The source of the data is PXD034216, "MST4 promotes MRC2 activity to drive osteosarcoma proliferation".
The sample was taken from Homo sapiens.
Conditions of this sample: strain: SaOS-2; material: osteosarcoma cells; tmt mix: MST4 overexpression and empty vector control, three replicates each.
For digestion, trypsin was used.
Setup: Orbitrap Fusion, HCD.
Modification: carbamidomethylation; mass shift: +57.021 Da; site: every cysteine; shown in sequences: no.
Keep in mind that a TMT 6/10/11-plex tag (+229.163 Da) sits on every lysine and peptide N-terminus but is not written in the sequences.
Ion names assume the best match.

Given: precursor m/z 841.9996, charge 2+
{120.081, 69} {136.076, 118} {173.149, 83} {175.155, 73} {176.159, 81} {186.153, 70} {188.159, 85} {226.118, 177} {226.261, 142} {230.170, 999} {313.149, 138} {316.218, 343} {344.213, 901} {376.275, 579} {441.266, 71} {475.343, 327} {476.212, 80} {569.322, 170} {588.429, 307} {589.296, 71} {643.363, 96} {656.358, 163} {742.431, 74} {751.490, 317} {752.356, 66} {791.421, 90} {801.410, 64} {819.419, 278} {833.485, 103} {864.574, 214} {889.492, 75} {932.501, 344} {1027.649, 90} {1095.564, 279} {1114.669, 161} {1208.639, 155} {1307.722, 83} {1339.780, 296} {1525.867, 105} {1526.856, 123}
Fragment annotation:
136.076,imm(Y)
226.118,int. PQ
230.170,whole tag
313.149,int. PQS
316.218,a1
344.213,b1
376.275,y1
441.266,b2
475.343,y2
476.212,int. PQSY
569.322,b3
588.429,y3
589.296,int. PQSYL
656.358,b4
751.490,y4
752.356,int. PQSYLY
791.421,a5
801.410,b5-H2O
819.419,b5
833.485,precursor-NH3++
864.574,y5
932.501,b6
1095.564,b7
1114.669,y7
1208.639,b8
1307.722,b9
1339.780,y9
Peptide: NPQSYLYLVK (secure, 99%)
Modifications: only the fixed ones
Monoisotopic mass: 1681.9809 Da
Bonds covered: 9 of 9
From protein: Unconventional myosin-Ic (MYO1C, O00159)
Position in protein: 260-269
Organism: Homo sapiens
Order not shown by the fragments: none